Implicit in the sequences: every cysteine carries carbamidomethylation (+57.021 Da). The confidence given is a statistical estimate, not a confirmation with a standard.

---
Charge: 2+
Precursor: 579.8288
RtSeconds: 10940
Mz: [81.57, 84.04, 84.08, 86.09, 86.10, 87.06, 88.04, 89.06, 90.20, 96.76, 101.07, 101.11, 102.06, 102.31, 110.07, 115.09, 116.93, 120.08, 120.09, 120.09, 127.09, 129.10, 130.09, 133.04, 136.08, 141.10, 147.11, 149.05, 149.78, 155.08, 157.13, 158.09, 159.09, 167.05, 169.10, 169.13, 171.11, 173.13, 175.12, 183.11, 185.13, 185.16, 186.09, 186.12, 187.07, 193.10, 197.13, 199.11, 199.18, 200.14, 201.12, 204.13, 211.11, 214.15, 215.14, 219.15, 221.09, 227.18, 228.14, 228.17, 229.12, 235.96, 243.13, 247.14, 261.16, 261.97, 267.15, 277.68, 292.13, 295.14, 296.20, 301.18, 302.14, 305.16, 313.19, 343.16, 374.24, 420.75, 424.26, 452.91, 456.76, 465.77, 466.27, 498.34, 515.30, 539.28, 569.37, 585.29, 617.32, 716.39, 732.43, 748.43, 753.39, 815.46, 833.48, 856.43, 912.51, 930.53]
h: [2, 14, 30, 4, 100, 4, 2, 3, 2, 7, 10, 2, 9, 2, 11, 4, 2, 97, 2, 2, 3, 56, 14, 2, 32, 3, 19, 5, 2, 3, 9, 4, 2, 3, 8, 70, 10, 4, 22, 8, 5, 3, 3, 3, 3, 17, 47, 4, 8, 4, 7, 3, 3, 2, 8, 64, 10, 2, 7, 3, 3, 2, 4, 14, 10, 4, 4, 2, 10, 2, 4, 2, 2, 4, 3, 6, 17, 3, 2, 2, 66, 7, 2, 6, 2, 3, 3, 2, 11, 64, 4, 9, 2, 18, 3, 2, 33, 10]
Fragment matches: 84.04 -> imm(Q-NH3), 84.08 -> imm(K-NH3), 86.10 -> imm(L/I), 88.04 -> imm(D), 101.07 -> imm(Q), 101.11 -> imm(K), 120.08 -> imm(F), 129.10 -> y1-H2O, 130.09 -> y1-NH3, 147.11 -> y1, 169.13 -> int VP-CO, 171.11 -> int LG, 186.12 -> y2-H2O, 197.13 -> int VP, 200.14 -> int VQ-CO, 201.12 -> int DL-CO, 204.13 -> y2, 219.15 -> a2, 228.14 -> int VQ, 229.12 -> int DL, 247.14 -> b2, 261.16 -> y3, 296.20 -> int VPV, 343.16 -> int VQD, 374.24 -> y4, 424.26 -> int PVVQ, 456.76 -> y9++, 539.28 -> int PVVQD, 617.32 -> y6, 716.39 -> y7, 815.46 -> y8, 912.51 -> y9
Candidate peptides:
* FVPVVQDLGGK [99%]
Mods: none; Molecular formula: C54H87N13O15; Cleavages seen: 8 of 10; Protein: FAM124 domain-containing protein (TRIADDRAFT_53522, B3RPG1); Precursor neutral mass: 1157.643 Da

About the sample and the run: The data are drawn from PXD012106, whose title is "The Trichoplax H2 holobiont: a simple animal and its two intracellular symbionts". The sample originates from Trichoplax sp. H2. Sample conditions: material: whole animals. Digested with trypsin. Note that the data were acquired on Q Exactive with HCD fragmentation.